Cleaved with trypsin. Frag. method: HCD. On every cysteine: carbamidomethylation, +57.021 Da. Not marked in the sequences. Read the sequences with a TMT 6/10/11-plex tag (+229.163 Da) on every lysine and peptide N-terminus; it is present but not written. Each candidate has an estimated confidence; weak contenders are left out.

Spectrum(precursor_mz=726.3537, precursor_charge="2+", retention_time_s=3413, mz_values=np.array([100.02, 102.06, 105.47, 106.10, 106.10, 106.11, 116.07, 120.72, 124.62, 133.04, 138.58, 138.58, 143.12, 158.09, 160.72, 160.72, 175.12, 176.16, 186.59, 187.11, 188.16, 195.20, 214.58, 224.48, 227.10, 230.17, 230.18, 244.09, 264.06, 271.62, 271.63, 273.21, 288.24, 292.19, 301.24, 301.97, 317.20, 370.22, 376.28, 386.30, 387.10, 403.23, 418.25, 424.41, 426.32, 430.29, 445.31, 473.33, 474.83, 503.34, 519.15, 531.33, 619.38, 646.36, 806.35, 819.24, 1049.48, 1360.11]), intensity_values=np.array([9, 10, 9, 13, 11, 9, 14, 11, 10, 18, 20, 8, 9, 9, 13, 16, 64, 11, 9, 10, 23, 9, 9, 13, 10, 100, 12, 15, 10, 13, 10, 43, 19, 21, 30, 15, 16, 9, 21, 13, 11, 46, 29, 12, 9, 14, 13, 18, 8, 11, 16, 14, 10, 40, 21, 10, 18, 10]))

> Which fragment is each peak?
175.12: y1
403.23: y3
806.35: y6
317.20: b1
418.25: b2
531.33: b3
646.36: b4
1049.48: b7
158.09: y1-NH3
503.34: a3
519.15: int DCQD
102.06: Imm-E
133.04: Imm-C(cam)
230.17: intact tag

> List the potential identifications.
STLDCQDVER
How sure: very high

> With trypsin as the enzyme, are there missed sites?
No missed cleavages.

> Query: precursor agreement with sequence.
Referenced to the computed m/z of 726.3535, the error is +0.2 ppm.

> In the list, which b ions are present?
b1, b2, b3, b4 and b7.